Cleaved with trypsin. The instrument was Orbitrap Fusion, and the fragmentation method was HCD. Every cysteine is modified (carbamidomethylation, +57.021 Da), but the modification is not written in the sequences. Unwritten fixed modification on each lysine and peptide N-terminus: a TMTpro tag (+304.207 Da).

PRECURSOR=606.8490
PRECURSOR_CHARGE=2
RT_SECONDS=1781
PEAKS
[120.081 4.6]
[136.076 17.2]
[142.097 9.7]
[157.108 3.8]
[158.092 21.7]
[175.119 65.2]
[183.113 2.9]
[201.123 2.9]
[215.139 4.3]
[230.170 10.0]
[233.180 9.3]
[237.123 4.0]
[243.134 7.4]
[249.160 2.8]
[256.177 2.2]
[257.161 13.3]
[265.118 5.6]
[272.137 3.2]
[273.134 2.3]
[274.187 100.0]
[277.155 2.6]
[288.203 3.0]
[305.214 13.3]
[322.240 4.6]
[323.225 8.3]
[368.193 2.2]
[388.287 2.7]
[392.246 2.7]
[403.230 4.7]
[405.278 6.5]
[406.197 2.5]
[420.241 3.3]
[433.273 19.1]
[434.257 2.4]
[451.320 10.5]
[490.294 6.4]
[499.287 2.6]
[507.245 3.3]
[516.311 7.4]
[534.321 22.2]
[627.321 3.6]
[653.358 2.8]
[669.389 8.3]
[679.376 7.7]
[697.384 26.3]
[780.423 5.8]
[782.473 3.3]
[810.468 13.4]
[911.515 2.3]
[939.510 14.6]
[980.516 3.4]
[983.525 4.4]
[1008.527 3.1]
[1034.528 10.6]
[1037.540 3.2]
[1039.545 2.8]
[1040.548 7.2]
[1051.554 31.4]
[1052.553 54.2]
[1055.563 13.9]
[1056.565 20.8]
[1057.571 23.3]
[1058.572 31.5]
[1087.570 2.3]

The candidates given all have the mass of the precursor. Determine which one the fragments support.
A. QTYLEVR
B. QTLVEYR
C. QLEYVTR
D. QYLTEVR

Option A.

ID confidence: 0.99
Ions assigned: [(136.076, "immonium Y"), (157.108, "y1-H2O"), (158.092, "y1-NH3"), (175.119, "y1"), (215.139, "int LE-CO"), (237.123, "int TY-CO"), (243.134, "int LE"), (249.160, "int YL-CO"), (256.177, "y2-H2O"), (257.161, "y2-NH3"), (265.118, "int TY"), (274.187, "y2"), (277.155, "int YL"), (305.214, "whole tag"), (403.230, "y3"), (405.278, "a1"), (406.197, "int YLE"), (433.273, "b1"), (499.287, "y4-NH3"), (507.245, "int TYLE"), (516.311, "y4"), (534.321, "b2"), (669.389, "a3"), (679.376, "y5"), (697.384, "b3"), (780.423, "y6"), (782.473, "a4"), (810.468, "b4"), (911.515, "a5"), (939.510, "b5")]